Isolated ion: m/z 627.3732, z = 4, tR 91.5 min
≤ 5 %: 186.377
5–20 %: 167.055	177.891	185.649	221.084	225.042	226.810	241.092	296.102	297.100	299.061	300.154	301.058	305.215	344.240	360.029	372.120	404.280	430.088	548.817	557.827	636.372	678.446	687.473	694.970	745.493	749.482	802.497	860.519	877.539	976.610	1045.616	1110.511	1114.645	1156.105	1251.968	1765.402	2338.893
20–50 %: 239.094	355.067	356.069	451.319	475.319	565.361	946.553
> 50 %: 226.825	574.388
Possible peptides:
#1 [+304.2071]-VAVLDSGVSVGELVQALNK[+304.2071] | near certain
Modifications: a TMTpro tag on the N-terminus and a TMTpro tag on K19 | Elemental formula: C99[13C]14H194N24[15N]4O34 | Error: -1.1 ppm | Intensity explained: 43% | Bonds covered: 13 of 18 | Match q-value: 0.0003 | From protein: Flagellar P-ring protein (flgI, Q6MQD7) | Protein positions: 289-307
Identified fragments: 300.15: internal GEL | 305.22: whole tag | 404.28: b1+ | 451.32: y1+ | 475.32: b2+ | 565.36: y2+ | 574.39: b3+ | 678.45: y3+ | 687.47: b4+ | 749.48: y4+ | 802.50: b5+ | 860.52: y5-NH3+ | 877.54: y5+ | 946.55: b7+ | 976.61: y6+ | 1045.62: b8+ | 1114.65: b9-H2O+

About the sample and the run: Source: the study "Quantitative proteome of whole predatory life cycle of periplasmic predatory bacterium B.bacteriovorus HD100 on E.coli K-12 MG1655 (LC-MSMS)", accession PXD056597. In terms of species, the sample is from Bdellovibrio bacteriovorus HD100. The sample: strain: HD100 and K-12 MG1655; material: cell pellet; genotype: wild type; medium: Ca/HEPES buffer. Digestion was done with trypsin. The spectra were recorded on Orbitrap Fusion Lumos.